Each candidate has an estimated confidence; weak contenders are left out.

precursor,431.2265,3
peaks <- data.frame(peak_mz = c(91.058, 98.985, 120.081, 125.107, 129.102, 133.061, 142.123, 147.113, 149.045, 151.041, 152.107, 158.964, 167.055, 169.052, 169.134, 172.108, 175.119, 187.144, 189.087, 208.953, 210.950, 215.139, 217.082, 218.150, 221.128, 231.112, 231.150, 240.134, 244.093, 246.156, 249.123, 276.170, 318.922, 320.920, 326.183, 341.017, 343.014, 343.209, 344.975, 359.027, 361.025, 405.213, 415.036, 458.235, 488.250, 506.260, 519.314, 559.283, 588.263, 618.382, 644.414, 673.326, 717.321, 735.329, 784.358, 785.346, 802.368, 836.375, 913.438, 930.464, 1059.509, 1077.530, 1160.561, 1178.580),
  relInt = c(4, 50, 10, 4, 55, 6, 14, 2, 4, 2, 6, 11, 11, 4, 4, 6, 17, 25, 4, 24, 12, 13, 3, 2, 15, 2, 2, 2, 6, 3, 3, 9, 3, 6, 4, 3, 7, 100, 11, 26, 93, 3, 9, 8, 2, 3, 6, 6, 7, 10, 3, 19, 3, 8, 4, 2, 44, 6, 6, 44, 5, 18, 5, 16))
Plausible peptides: {"LTFKENTDPAR": "99%"}
Modifications: none; Molecular formula: C56H90N16O19; Calculated mass: 1290.6568 Da; Explained intensity: 48%; Backbone bonds with an ion: 10 of 10; Protein's organism: Candidatus Nitrosocaldus; Observed mass: 1290.658 Da; Stretches of unproven order: none
Assignments: 120.081 -> Imm-F | 172.108 -> y(3)++ | 175.119 -> y(1) | 187.144 -> a(2) | 189.087 -> internal TD-CO | 215.139 -> b(2) | 217.082 -> internal TD | 221.128 -> internal TF-CO | 231.112 -> internal TF-H2O | 244.093 -> internal EN | 246.156 -> y(2) | 249.123 -> internal TF | 276.170 -> internal FK | 326.183 -> y(3)-NH3 | 343.209 -> y(3) | 405.213 -> internal FKE | 458.235 -> y(4) | 506.260 -> internal TFKE | 559.283 -> y(5) | 673.326 -> y(6) | 784.358 -> y(7)-H2O | 785.346 -> y(7)-NH3 | 802.368 -> y(7) | 913.438 -> y(8)-NH3 | 930.464 -> y(8) | 1077.530 -> y(9) | 1160.561 -> y(10)-H2O | 1178.580 -> y(10)

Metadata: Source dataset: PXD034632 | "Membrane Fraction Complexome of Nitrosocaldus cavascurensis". The sample under study is from Candidatus Nitrosocaldus cavascurensis. Recorded for this sample: material: cell membrane fraction; medium: freshwater medium with 1 mM ammonium chloride and 1 mM pyruvate; setting: bioreactor batch culture at 68 °C, pH 7.0; extract: n-dodecyl-beta-D-maltoside solubilized membrane proteins, blue-native PAGE gel bands. Proteins were subjected to digestion with trypsin. Acquisition was done on Q Exactive HF. Peaks come from MaxQuant's processed lists, in which most multiply charged fragments are given as 1+.